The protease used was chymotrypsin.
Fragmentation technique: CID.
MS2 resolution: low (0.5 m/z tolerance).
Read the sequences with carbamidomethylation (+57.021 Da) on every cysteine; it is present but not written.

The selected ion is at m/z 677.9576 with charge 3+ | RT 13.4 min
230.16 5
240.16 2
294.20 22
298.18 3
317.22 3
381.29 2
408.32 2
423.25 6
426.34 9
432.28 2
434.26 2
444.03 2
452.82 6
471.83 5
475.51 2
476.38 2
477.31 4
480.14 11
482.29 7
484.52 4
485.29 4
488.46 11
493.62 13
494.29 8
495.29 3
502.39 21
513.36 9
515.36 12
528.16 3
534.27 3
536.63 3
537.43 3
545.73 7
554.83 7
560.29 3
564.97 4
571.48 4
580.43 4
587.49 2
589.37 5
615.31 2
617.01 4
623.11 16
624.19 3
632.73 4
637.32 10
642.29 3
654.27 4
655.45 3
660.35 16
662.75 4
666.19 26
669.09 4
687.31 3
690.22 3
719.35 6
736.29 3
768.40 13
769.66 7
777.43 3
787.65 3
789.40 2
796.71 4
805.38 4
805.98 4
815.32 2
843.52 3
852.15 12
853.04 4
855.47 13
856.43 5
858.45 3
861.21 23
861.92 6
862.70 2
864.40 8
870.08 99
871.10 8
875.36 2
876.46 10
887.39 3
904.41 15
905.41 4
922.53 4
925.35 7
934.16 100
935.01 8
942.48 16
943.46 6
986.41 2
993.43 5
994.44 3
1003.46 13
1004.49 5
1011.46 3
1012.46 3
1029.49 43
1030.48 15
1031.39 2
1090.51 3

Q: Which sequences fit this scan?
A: STKDQDNDVSSSNCAEKF (99%)

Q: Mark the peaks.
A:
934.16 → b17++
870.08 → b16++
1029.49 → y9+
294.20 → y2+
502.39 → b9++
942.48 → y8+
1030.48 → y9+ isotope
904.41 → b8+
1003.46 → b9+
768.40 → y6+
855.47 → y7+
515.36 → y9++
637.32 → y5-NH3+
876.46 → a8+
494.29 → y4+
423.25 → y3+
943.46 → y8+ isotope
856.43 → y7+ isotope
1004.49 → b9+ isotope
905.41 → b8+ isotope
654.27 → y5+
805.38 → b15++
477.31 → y4-NH3+
1090.51 → b10+
317.22 → b3+
887.39 → b8-NH3+
560.29 → b5+
495.29 → y4+ isotope
789.40 → b7+
432.28 → b4+

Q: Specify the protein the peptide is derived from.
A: Ficolin-1 (FCN1, O00602), residues 257 to 274.